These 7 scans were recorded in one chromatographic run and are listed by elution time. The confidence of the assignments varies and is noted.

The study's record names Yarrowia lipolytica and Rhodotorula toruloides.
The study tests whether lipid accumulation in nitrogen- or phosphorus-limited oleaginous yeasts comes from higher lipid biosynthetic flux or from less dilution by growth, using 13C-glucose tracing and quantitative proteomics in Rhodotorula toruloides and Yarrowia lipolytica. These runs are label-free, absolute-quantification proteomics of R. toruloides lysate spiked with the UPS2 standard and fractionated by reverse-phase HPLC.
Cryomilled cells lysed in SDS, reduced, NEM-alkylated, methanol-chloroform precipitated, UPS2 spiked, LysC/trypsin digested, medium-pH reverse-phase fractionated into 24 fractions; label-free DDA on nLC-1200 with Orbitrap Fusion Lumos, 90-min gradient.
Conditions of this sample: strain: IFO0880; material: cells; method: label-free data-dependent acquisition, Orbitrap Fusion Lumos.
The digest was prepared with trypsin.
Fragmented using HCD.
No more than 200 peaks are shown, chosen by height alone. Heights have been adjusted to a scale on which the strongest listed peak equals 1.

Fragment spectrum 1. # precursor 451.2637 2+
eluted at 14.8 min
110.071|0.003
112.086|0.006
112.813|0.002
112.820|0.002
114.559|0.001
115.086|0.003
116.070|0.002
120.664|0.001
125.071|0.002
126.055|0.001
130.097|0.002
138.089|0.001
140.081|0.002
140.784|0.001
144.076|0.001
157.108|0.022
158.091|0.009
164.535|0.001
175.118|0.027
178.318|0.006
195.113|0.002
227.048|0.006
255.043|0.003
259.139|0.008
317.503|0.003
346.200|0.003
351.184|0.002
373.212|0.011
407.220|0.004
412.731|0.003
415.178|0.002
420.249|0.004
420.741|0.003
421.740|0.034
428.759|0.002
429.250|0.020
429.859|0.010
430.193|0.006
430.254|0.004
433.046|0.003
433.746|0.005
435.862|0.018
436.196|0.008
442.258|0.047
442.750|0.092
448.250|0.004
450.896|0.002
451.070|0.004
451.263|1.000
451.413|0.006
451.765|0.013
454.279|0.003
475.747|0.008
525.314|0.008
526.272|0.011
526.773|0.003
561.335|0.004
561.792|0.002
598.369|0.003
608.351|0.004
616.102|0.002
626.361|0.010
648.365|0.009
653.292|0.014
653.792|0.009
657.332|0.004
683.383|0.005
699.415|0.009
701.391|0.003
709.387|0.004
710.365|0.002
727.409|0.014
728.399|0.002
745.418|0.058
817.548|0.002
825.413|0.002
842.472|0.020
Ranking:
1. RPSIATTR - 99%
Modified residues: none
Calculated monoisotopic mass: 900.5141 Da
Share of listed intensity explained: 83%
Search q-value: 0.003
Peak identities: 175.118 [y(1)]; 448.250 [y(4)]; 561.335 [y(5)]; 648.365 [y(6)]; 745.418 [y(7)]; 373.212 [y(7)(2+)]; 454.279 [b(4)]; 525.314 [b(5)]; 626.361 [b(6)]; 727.409 [b(7)]; 157.108 [y(1)-H2O]; 158.091 [y(1)-NH3]; 259.139 [y(2)-NH3]; 728.399 [y(7)-NH3]; 608.351 [b(6)-H2O]; 598.369 [a(6)]; 699.415 [a(7)]; 442.258 [p-H2O(2+)]; 442.750 [p-NH3(2+)]; 451.263 [p(2+)]; 112.086 [R-NH3 immonium]; 451.765 [p(2+) 13C]

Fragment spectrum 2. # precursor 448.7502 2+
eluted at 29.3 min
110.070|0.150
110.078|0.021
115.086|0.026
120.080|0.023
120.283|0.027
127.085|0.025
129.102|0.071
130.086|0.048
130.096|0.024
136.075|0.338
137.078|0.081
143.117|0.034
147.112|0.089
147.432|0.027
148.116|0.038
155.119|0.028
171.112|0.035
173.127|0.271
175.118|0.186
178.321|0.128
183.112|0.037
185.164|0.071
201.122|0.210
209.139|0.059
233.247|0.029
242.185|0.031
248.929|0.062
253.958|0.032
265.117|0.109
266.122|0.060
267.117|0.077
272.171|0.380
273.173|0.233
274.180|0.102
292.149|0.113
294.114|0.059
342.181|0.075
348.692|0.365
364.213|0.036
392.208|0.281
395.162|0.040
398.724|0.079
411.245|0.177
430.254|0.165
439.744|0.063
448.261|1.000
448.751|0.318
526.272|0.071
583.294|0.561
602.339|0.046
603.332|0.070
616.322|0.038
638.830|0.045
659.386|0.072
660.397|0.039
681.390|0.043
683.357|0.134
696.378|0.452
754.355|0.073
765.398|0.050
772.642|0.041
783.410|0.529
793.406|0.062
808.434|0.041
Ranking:
1. LSLGDHVR - 95%
Modified residues: none
Calculated monoisotopic mass: 895.4876 Da
Share of listed intensity explained: 47%
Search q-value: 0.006
Peak identities: 175.118 [y(1)]; 411.245 [y(3)]; 526.272 [y(4)]; 583.294 [y(5)]; 292.149 [y(5)(2+)]; 696.378 [y(6)]; 348.692 [y(6)(2+)]; 783.410 [y(7)]; 392.208 [y(7)(2+)]; 201.122 [b(2)]; 765.398 [y(7)-H2O]; 183.112 [b(2)-H2O]; 173.127 [a(2)]; 439.744 [p-H2O(2+)]; 448.751 [p(2+)]; 143.117 [internal LG-CO]; 171.112 [internal LG]; 110.070 [H immonium]

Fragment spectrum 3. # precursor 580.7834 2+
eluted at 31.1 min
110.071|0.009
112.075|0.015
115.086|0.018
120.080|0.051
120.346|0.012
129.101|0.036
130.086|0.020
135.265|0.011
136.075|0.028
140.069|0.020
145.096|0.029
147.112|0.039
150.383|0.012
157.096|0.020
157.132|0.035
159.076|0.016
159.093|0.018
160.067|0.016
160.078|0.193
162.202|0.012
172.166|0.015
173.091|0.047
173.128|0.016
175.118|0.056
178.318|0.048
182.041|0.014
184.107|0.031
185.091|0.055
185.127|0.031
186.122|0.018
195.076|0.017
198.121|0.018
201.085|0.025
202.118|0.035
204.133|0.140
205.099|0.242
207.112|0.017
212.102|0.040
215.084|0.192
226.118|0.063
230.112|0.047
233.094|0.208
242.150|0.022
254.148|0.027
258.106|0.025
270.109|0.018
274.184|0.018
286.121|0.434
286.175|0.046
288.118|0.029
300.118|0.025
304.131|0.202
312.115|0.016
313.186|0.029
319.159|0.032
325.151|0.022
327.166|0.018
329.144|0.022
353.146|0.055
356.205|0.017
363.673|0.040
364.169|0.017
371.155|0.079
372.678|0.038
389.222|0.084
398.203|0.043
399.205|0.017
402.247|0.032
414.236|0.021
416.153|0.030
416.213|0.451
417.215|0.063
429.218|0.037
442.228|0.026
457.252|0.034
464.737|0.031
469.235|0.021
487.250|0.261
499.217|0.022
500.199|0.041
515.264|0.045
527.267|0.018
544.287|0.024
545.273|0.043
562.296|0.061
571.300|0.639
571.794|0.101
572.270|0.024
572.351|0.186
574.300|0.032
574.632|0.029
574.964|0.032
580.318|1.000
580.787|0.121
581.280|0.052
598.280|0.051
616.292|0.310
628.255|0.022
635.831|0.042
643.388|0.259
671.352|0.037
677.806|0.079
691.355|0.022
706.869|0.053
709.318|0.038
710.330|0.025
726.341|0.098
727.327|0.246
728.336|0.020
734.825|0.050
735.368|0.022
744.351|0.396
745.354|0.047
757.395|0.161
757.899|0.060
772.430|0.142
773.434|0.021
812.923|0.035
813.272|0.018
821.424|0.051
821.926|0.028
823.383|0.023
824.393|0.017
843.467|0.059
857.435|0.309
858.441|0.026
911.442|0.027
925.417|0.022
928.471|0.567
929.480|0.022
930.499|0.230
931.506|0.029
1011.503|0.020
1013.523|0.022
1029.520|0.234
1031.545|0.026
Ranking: not identified
Some peaks fit a peptide that may have been co-isolated: QTSAEAGLQVR/2 at m/z 580.31, with 175.118 [y(1)]; 230.112 [b(2)]; 402.247 [y(3)]; 572.351 [y(5)]; 643.388 [y(6)]; 772.430 [y(7)]; 843.467 [y(8)]; 930.499 [y(9)]; 1031.545 [y(10)]

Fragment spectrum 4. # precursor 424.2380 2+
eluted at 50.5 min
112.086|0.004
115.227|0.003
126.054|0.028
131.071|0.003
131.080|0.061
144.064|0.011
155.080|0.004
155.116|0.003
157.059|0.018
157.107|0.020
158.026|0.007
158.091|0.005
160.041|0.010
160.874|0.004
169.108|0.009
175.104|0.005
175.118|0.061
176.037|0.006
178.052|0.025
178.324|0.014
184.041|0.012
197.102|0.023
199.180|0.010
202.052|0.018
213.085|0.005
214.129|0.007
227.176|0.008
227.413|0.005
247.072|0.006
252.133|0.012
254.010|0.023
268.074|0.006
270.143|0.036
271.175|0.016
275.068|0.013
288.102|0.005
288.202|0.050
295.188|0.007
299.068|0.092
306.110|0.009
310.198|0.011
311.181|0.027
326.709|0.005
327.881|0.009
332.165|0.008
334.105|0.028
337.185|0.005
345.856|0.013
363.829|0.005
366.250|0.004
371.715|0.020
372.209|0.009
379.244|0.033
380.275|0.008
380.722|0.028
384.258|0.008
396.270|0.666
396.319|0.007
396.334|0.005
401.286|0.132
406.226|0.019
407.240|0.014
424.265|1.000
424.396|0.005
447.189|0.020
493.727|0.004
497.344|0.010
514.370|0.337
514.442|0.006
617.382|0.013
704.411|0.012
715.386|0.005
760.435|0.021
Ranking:
1. MDSLLIR - 35%
Peak identities: 175.118 [y(1)]; 288.202 [y(2)]; 401.286 [y(3)]; 514.370 [y(4)]; 247.072 [b(2)]; 334.105 [b(3)]; 447.189 [b(4)]; 157.107 [y(1)-H2O]; 158.091 [y(1)-NH3]; 271.175 [y(2)-NH3]; 384.258 [y(3)-NH3]; 497.344 [y(4)-NH3]; 306.110 [a(3)]; 112.086 [R-NH3 immonium]

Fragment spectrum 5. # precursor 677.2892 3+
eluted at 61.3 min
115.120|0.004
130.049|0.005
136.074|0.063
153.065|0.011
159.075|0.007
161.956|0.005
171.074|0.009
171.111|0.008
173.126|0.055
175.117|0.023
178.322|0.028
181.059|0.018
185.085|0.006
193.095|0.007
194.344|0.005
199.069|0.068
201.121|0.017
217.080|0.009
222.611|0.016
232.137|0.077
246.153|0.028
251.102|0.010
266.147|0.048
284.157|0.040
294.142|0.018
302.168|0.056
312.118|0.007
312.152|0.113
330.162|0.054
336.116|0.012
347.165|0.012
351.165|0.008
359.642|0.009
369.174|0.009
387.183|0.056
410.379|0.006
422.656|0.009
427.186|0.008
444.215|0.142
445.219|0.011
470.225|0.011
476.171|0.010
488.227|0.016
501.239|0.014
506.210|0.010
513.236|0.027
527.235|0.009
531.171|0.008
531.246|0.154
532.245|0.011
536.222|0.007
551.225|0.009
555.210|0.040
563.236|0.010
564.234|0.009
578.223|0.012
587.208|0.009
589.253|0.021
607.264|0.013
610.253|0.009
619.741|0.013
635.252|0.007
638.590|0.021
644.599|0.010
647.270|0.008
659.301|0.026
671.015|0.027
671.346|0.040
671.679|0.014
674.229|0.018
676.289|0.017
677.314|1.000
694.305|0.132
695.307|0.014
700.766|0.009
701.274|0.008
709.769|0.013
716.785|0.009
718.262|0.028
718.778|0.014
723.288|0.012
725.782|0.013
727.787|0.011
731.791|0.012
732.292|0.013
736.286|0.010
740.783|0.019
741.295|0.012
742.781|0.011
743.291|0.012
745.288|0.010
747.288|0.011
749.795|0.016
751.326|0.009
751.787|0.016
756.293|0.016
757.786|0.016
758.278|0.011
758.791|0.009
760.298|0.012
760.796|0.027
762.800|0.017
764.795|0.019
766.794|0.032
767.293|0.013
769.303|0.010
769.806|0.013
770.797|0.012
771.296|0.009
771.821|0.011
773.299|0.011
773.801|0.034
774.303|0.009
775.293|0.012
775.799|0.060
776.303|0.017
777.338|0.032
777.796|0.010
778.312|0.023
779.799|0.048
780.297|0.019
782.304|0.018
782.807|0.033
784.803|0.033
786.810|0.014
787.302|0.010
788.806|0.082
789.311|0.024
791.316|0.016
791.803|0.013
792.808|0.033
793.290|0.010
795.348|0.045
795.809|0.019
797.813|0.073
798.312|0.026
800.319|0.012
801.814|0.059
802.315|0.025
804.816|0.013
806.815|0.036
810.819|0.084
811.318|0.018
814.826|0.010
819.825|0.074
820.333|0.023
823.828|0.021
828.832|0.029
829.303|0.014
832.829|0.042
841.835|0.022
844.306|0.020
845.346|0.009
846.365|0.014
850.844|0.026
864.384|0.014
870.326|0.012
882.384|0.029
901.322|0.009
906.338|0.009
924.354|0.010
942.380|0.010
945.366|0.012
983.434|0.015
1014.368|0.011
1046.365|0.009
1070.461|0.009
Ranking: no peptide assigned

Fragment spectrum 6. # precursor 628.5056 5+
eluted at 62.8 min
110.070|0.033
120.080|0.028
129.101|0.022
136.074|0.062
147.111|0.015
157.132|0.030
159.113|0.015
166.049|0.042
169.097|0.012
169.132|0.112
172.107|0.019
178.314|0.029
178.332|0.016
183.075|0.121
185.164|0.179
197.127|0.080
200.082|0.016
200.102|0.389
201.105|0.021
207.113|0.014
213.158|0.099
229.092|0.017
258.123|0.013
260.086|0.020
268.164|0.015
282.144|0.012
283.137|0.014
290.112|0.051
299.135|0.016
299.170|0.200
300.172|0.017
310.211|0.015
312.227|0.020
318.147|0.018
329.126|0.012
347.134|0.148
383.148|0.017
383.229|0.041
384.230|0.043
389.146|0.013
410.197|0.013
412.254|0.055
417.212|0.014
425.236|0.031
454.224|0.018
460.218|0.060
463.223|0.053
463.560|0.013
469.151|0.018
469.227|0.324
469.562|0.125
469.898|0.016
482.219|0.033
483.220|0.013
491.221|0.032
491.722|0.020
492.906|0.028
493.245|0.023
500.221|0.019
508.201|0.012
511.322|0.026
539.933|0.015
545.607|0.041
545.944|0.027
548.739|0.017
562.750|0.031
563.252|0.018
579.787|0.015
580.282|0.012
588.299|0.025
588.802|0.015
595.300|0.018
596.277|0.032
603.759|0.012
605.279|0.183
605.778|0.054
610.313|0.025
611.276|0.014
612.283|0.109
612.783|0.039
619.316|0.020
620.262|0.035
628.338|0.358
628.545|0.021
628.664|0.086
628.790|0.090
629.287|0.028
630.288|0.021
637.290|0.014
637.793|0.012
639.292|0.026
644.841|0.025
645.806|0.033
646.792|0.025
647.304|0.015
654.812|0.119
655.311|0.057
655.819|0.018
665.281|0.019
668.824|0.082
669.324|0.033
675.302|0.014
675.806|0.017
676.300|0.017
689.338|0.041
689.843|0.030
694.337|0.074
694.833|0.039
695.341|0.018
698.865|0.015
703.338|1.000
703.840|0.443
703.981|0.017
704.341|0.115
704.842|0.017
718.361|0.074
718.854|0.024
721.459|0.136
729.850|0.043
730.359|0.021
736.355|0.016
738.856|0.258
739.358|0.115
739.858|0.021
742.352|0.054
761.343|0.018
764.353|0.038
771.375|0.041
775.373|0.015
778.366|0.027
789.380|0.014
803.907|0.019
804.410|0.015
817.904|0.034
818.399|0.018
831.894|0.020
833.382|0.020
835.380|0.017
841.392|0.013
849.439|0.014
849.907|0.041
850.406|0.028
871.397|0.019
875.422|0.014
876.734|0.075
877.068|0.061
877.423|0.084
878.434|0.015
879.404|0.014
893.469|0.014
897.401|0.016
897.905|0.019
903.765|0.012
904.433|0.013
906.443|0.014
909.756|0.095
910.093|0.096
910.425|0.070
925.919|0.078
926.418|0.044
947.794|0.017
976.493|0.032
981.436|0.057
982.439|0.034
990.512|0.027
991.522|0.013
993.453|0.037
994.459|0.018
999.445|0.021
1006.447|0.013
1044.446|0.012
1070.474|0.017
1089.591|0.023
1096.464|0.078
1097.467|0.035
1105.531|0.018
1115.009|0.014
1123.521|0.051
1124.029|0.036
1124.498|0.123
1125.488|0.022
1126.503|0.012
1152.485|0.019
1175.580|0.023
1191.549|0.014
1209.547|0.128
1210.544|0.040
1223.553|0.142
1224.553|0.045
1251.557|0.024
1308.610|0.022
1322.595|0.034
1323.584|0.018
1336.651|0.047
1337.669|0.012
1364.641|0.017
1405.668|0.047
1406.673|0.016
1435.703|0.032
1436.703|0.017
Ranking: no confident match

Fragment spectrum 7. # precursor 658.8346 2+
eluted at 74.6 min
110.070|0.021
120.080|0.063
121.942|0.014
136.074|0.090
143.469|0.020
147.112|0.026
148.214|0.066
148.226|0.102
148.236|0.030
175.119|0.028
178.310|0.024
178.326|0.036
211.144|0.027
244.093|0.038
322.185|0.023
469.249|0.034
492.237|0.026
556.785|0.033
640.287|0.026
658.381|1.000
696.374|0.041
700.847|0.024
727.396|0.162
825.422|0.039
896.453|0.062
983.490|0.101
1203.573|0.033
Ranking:
1. LGYSAEQVFRF - 99%
Modified residues: none
Calculated monoisotopic mass: 1315.6561 Da
Share of listed intensity explained: 23%
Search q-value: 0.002
Peak identities: 322.185 [y(2)]; 469.249 [y(3)]; 696.374 [y(5)]; 825.422 [y(6)]; 896.453 [y(7)]; 983.490 [y(8)]; 1203.573 [y(10)]; 492.237 [b(5)]; 120.080 [F immonium]; 136.074 [Y immonium]